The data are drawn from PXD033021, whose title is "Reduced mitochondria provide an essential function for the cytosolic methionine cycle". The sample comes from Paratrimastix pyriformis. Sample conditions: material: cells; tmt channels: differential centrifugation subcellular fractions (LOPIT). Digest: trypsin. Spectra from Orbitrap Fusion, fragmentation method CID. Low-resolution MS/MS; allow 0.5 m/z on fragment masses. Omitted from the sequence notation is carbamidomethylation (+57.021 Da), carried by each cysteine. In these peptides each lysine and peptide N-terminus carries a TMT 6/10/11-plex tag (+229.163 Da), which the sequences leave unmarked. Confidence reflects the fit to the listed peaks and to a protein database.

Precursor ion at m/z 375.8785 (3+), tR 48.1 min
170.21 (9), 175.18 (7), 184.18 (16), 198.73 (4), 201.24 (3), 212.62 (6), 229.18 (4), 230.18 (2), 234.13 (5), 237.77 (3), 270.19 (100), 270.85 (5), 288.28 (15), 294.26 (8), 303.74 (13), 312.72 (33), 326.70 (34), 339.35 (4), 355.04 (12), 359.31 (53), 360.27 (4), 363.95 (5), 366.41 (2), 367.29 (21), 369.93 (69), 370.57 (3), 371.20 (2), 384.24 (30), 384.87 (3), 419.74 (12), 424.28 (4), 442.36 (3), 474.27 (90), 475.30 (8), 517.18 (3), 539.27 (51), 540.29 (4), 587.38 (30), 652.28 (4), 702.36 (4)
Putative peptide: HGDLDALR
Reliability: firm, 99%
Modified residues: only the fixed ones
Chemical formula: C45[13C]4H81N14[15N]O15
Matched intensity: 82%
Protein match: E3 ubiquitin-protein ligase (PAPYR_5673, A0ABQ8UGX6)
Organism: Paratrimastix pyriformis
Peak assignments:
  175.18 y1
  184.18 b1(2+)
  237.77 y4(2+)
  270.19 y2-H2O or b3(2+)
  288.28 y2
  294.26 y5(2+)
  326.70 b4(2+)
  339.35 a1
  359.31 y3
  360.27 y3 13C
  367.29 b1
  369.93 precursor-H2O(3+)
  384.24 b5(2+)
  419.74 b6(2+)
  424.28 b2
  474.27 y4
  475.30 y4 13C
  539.27 b3
  540.29 b3 13C
  587.38 y5
  702.36 y6